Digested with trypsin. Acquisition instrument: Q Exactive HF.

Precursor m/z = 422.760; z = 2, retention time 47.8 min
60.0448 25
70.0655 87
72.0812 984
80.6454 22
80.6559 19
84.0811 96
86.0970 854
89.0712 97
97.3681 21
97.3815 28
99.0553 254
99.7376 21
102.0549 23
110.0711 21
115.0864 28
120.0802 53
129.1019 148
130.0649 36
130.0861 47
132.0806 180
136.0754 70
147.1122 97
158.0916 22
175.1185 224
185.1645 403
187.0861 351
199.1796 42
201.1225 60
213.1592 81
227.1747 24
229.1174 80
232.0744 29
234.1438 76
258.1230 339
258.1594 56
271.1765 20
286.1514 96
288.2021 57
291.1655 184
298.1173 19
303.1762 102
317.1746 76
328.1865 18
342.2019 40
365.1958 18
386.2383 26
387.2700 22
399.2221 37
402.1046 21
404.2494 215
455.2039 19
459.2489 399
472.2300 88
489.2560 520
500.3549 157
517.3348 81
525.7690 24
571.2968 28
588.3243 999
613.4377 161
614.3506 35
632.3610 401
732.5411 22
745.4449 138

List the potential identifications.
{"VLDILGSK": 0.99}

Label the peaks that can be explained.
ion	m/z
imm(S)	60.04
imm(V)	72.08
imm(K-NH3)	84.08
imm(L/I)	86.10
y(1)-H2O	129.10
y(1)-NH3	130.09
y(1)	147.11
a(2)	185.16
internal IL-CO	199.18
internal LD-CO	201.12
b(2)	213.16
internal IL	227.17
internal LD	229.12
y(2)	234.14
y(3)	291.17
b(3)	328.19
internal LDI	342.20
y(4)-H2O	386.24
internal DILG	399.22
y(4)	404.25
y(5)	517.33
y(6)-H2O	614.35
y(6)	632.36
y(7)	745.44

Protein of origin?
Nicotinamide phosphoribosyltransferase (G4VE80), residues 311 to 318.

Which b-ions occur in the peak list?
b2 and b3.

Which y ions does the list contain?
y1, y2, y3, y4, y5, y6 and y7.